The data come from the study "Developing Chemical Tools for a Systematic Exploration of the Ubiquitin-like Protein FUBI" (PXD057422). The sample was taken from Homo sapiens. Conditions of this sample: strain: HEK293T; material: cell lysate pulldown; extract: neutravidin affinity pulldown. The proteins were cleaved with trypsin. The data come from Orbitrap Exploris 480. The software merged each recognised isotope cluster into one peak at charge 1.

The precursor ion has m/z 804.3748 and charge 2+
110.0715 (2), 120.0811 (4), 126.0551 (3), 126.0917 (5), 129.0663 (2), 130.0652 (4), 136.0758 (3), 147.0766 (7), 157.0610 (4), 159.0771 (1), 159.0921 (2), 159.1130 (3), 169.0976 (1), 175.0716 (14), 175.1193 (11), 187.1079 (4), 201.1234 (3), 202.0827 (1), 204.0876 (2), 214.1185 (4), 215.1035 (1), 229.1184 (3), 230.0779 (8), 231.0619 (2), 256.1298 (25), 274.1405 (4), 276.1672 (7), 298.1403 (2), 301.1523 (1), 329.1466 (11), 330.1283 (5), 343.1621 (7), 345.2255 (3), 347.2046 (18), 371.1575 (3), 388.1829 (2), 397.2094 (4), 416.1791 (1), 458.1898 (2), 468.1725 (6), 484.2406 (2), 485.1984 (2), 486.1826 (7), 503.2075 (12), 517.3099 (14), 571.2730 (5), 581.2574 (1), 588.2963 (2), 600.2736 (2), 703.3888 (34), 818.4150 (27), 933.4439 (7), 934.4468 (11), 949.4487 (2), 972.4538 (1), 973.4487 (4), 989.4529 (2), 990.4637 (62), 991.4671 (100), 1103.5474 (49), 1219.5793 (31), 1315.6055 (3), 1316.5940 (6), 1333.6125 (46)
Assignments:
- y10, 1219.5793
- y11, 1333.6125
- b2, 175.0716
- b3, 274.1405
- b4, 388.1829
- y11-H2O, 1315.6055
- y11-NH3, 1316.5940
- b2-H2O, 157.0610
- b3-H2O, 256.1298
- b4-NH3, 371.1575
- b5-NH3, 485.1984
- a2, 147.0766
- internal SVN, 301.1523
- immonium K(ac)-NH3, 126.0917
Top candidate: SSVNNQPSMKEESK(+42.01) picked at isotope +1
Certainty: 40%